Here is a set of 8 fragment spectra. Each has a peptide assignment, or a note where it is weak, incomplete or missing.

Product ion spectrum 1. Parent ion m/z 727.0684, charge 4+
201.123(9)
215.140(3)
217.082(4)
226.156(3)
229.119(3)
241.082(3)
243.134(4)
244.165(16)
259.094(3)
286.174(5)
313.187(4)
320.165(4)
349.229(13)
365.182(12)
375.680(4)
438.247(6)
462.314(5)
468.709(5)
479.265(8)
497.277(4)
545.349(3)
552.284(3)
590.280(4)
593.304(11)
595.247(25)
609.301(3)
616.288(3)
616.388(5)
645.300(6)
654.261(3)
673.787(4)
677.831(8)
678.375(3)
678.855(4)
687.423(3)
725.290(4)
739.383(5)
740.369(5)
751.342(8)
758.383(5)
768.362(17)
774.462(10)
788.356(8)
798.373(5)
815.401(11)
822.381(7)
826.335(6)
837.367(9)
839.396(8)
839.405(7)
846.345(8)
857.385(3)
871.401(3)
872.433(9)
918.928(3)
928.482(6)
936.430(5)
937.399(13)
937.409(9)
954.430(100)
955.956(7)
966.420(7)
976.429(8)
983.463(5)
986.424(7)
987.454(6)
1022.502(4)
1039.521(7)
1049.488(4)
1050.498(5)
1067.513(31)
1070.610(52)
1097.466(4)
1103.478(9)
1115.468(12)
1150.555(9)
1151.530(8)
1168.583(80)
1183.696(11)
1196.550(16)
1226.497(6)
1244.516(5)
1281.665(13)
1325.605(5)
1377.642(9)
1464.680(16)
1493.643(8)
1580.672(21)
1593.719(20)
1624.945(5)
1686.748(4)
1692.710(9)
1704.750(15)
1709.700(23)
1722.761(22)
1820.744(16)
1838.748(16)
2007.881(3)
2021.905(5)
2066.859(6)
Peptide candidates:
* KTAHNSEADLEESFNEHELEPSS(ph)PK [0.90]
* KTAHNSEADLEESFNEHELEPS(ph)SPK [0.10]
Positional isomers that this scan does not fully resolve.
Mass error: -0.2 ppm; Measured neutral mass: 2904.244 Da
Peaks accounted for for the leading candidate: int(DL-CO) (201.123); int(LE-CO) (215.140); int(SE) (217.082); y2-H2O (226.156); int(DL) (229.119); int(EE-H2O) (241.082); int(LE) (243.134); y2 (244.165); int(EE) (259.094); y3-H3PO4 (313.187); b6²⁺ (320.165); b7-H2O²⁺ (375.680); b4 (438.247); b9-H2O²⁺ (468.709); y5-H3PO4 (497.277); b5 (552.284); y5 (595.247); y11²⁺ (673.787); a7 (740.369); b7-NH3 (751.342); b7 (768.362); b8-NH3 (822.381); y7 (837.367); b8 (839.405); y14-H2O²⁺ (846.345); b9-H2O (936.430); b9-NH3 (937.399); b9 (954.430); y8 (966.420); y16²⁺ (976.429); a10 (1039.521); b10-H2O (1049.488); b10-NH3 (1050.498); b10 (1067.513); y9 (1103.478); b11 (1196.550); b12 (1325.605); y12 (1493.643); y13 (1580.672); y14-NH3 (1692.710); y14 (1709.700); y15-H2O (1820.744); y15 (1838.748); y17 (2066.859)

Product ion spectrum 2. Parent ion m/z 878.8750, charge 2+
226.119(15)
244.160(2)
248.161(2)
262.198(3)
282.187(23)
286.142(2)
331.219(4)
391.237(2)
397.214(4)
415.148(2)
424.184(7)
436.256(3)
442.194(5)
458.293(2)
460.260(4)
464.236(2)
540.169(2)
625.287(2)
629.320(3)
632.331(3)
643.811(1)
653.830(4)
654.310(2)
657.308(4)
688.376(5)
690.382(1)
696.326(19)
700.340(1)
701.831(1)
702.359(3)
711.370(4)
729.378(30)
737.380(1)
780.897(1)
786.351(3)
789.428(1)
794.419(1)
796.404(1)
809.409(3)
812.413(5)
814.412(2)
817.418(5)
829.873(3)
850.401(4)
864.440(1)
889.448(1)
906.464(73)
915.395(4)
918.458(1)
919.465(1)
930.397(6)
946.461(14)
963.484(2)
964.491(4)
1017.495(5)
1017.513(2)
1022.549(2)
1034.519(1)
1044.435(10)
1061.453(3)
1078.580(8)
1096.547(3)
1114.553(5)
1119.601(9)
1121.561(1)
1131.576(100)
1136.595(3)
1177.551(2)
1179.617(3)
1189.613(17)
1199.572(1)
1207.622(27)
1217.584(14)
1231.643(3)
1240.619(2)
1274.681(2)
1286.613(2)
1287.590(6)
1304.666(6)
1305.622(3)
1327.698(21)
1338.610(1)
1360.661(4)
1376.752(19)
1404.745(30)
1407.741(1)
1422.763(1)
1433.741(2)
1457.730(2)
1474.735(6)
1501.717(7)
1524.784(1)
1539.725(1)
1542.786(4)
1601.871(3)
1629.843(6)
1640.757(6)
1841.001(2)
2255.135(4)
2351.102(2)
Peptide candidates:
* TPSSS(ph)PPIT(ph)PPASETK [0.80]
* T(ph)PSSSPPIT(ph)PPASETK [0.05]
Positional isomers that this scan does not fully resolve.
Measured neutral mass: 1755.735 Da
Peaks accounted for for the leading candidate: y2 (248.161); b3 (286.142); b5-H3PO4 (442.194); y4 (464.236); b5 (540.169); y6 (632.331); y12-H3PO4²⁺ (643.811); y7-H2O (711.370); y7 (729.378); y8-H3PO4 (812.413); b9-H3PO4 (930.397); y10-H3PO4 (1022.549); y11-H3PO4 (1119.601); y11-H2O (1199.572); y11 (1217.584); y12-H3PO4 (1286.613)

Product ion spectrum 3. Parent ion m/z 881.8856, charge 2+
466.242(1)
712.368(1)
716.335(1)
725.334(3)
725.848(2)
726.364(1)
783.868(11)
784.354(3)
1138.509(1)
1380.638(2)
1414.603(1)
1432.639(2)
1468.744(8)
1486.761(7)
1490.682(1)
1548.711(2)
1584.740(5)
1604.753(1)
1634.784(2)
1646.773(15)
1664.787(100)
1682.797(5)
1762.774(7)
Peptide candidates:
* SKS(ph)IEEREEEYQR [0.80]
* S(ph)KSIEEREEEYQR [0.05]
Positional isomers that this scan does not fully resolve.
Measured neutral mass: 1761.757 Da
Peaks accounted for for the leading candidate: y3 (466.242); y11-H3PO4²⁺ (725.334); y8 (1138.509); y10 (1380.638); b12-H3PO4 (1490.682); precursor (1762.774)

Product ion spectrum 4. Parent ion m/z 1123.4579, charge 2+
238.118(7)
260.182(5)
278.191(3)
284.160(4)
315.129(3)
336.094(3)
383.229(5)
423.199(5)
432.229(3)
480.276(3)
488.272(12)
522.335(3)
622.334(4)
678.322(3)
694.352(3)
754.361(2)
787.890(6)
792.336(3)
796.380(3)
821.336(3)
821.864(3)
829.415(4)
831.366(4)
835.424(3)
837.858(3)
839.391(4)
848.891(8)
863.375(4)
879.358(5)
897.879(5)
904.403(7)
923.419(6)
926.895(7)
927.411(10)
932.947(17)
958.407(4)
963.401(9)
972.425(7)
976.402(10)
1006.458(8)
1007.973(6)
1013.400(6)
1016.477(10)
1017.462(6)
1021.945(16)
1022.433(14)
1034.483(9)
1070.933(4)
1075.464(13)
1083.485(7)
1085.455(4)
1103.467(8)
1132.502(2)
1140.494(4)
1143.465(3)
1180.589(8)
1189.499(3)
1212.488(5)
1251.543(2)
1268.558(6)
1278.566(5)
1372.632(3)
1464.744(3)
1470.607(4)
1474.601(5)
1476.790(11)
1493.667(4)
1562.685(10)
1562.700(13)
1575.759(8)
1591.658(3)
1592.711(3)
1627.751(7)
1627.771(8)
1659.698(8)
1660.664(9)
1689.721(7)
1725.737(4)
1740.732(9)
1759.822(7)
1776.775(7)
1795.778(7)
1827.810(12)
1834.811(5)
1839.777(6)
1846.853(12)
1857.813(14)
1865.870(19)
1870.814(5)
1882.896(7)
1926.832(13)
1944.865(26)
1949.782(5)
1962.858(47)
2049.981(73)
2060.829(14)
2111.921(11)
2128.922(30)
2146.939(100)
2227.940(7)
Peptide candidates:
* GQPAS(ph)PSAHMVSHSHS(ph)PSVVS [0.98]
Mass error: -0.5 ppm; Measured neutral mass: 2244.901 Da
Peaks accounted for: int(PSV) (284.160); int(PAS(ph)) (336.094); int(PSVV) (383.229); b5-H3PO4 (423.199); y5 (488.272); b8-H3PO4 (678.322); y7-H3PO4 (694.352); y7 (792.336); y16²⁺ (863.375); y8 (879.358); y17-H3PO4²⁺ (897.879); b19-H3PO4²⁺ (972.425); b20-H3PO4²⁺ (1021.945); b20²⁺ (1070.933); y10-H2O (1085.455); y10 (1103.467); b12-H3PO4 (1132.502); b11 (1143.465); b12-H2O (1212.488); y13-H3PO4 (1372.632); y13 (1470.607); b15-H3PO4 (1493.667); b15 (1591.658); y16-H3PO4 (1627.771); b16-H3PO4 (1660.664); y16 (1725.737); y19-H3PO4 (1962.858); y19 (2060.829)

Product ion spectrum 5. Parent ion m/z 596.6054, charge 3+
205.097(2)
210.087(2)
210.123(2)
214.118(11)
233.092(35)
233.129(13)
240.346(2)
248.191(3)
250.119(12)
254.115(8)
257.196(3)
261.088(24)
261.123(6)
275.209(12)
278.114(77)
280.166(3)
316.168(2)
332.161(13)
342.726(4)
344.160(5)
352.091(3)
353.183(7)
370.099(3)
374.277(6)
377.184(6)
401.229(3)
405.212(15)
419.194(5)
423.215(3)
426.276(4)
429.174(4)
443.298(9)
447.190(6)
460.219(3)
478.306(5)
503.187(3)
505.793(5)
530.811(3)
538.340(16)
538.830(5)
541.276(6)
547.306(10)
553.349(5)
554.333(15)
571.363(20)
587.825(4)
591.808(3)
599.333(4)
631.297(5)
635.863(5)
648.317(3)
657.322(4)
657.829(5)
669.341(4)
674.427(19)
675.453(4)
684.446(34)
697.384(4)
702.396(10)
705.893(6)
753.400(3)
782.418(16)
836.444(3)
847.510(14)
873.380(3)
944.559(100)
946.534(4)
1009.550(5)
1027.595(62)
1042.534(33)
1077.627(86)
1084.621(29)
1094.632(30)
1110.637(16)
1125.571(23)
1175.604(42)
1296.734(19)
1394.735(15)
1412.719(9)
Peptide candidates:
* YNVSTT(ph)PYLQS(ph)VKK [0.75]
* YNVS(ph)TTPYLQS(ph)VKK [0.15]
* YNVST(ph)TPYLQS(ph)VKK [0.05]
Positional isomers that this scan does not fully resolve.
Measured neutral mass: 1786.794 Da
Peaks accounted for for the leading candidate: int(NV) (214.118); int(PY-CO) (233.129); a2 (250.119); y2-H2O (257.196); b2-NH3 (261.088); int(PY) (261.123); y2 (275.209); b2 (278.114); y6-H3PO4²⁺ (342.726); int(STT(ph)-H2O) (352.091); int(STT(ph)) (370.099); y3 (374.277); b3 (377.184); int(YLQ) (405.212); y4-H3PO4 (443.298); b4-NH3 (447.190); y4 (541.276); y5-H3PO4 (571.363); y5 (669.341); y6-H3PO4 (684.446); y6 (782.418); y7-H3PO4 (847.510); y8-H3PO4 (944.559); y8 (1042.534); y9-H3PO4 (1125.571); y12-H3PO4 (1412.719)

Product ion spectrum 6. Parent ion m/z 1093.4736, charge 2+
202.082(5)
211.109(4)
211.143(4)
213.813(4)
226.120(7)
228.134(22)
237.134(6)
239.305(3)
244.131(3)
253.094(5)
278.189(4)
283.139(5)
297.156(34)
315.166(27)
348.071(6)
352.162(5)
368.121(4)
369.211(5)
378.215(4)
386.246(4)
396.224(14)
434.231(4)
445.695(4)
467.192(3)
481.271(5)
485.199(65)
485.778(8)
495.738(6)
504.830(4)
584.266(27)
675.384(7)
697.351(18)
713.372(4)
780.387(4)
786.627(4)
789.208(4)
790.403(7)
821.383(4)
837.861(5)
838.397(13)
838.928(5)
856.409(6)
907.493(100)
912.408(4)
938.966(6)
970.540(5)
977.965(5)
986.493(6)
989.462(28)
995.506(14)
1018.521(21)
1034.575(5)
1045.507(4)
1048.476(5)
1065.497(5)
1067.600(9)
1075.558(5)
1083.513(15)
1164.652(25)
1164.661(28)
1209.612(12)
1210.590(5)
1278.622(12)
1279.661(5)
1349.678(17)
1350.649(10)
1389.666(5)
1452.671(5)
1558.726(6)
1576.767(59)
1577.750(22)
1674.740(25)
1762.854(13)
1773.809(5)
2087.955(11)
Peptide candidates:
* INSVGS(ph)TAS(ph)SSQPLLVHDDV [0.75]
* INSVGST(ph)AS(ph)SSQPLLVHDDV [0.15]
Positional isomers that this scan does not fully resolve.
Measured neutral mass: 2184.933 Da
Peaks accounted for for the leading candidate: int(NS) (202.082); b2-NH3 (211.109); int(PL) (211.143); int(QP) (226.120); b2 (228.134); int(VH) (237.134); int(SVG) (244.131); int(HD) (253.094); b3-H2O (297.156); b3 (315.166); int(VHD) (352.162); int(HDD) (368.121); b4-H2O (396.224); y4-H2O (467.192); y4 (485.199); y5 (584.266); int(PLLVHD) (675.384); y6 (697.351); y8 (907.493); y9-NH3 (1018.521); y11 (1209.612); y12-H3PO4 (1278.622); y13-H3PO4 (1349.678); y16-H3PO4 (1674.740); y17-H3PO4 (1773.809)

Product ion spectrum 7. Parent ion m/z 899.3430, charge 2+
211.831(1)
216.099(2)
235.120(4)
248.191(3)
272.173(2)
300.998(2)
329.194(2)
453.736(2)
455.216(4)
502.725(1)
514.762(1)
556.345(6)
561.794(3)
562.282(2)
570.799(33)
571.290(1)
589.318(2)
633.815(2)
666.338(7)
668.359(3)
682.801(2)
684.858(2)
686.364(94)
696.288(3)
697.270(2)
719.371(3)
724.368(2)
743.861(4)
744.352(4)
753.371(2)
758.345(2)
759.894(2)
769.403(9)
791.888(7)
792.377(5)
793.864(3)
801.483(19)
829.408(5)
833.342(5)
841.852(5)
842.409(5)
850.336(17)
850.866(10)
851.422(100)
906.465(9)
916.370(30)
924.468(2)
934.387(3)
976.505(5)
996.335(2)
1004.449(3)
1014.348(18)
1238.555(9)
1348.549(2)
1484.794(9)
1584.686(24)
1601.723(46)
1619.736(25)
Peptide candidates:
* DGYGS(ph)PHHT(ph)PPYGPR [0.99]
Mass error: +0.3 ppm; Measured neutral mass: 1796.671 Da
Peaks accounted for: y2 (272.173); y3 (329.194); y8-H3PO4²⁺ (453.736); y8²⁺ (502.725); y10-H3PO4²⁺ (570.799); y5 (589.318); y12-H3PO4²⁺ (682.801); y6 (686.364); b7-H3PO4 (696.288); y7-H3PO4 (769.403); b8-H3PO4 (833.342); y8-H3PO4 (906.465); y8 (1004.449); b9-H3PO4 (1014.348); y10 (1238.555); y14-H3PO4 (1584.686)

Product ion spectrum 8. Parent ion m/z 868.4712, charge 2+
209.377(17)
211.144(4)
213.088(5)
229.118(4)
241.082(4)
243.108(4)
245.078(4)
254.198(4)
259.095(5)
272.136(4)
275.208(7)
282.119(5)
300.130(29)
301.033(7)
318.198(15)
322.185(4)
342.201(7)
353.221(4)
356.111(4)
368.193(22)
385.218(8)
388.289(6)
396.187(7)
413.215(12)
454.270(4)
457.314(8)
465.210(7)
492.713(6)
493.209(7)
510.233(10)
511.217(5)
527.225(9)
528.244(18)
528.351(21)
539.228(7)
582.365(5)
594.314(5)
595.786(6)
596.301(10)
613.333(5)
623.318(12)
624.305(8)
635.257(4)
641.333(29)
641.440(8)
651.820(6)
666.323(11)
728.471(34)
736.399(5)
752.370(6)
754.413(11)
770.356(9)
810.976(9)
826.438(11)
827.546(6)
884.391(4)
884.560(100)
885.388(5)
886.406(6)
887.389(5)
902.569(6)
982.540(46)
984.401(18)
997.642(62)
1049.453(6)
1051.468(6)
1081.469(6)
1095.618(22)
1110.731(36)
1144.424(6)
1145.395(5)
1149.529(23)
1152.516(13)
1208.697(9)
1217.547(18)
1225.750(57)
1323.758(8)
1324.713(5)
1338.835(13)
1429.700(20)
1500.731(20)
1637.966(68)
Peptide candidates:
* GGGQLDLLGVSLAS(ph)LKK [0.99]
Mass error: -0.1 ppm; Measured neutral mass: 1734.928 Da
Peaks accounted for: int(LD) (229.118); int(GGQ) (243.108); a4 (272.136); y2 (275.208); b4-H2O (282.119); b4 (300.130); int(LDL) (342.201); a5 (385.218); y3 (388.289); b5-NH3 (396.187); b5 (413.215); y4-H3PO4 (457.314); int(LAS(ph)L) (465.210); b6-H2O (510.233); b6-NH3 (511.217); b6 (528.244); y5-H3PO4 (528.351); a7 (613.333); b7-H2O (623.318); b7-NH3 (624.305); b7 (641.333); y6-H3PO4 (641.440); y7-H3PO4 (728.471); b8-H2O (736.399); b8 (754.413); y7 (826.438); y8-H3PO4 (827.546); y9-H3PO4 (884.560); y9 (982.540); y10-H3PO4 (997.642); y10 (1095.618); y11-H3PO4 (1110.731); y11 (1208.697); y12-H3PO4 (1225.750); y13-H3PO4 (1338.835)

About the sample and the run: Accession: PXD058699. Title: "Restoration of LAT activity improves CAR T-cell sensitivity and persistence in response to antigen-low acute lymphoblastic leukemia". The biological material was derived from Homo sapiens. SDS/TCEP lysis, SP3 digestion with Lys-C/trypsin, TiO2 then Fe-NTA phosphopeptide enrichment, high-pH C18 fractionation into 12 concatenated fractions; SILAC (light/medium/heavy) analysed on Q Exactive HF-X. For digestion, trypsin was used. The experiment used Q Exactive HF-X as its mass spectrometer. Peaks come from MaxQuant's processed lists, in which most multiply charged fragments are given as 1+.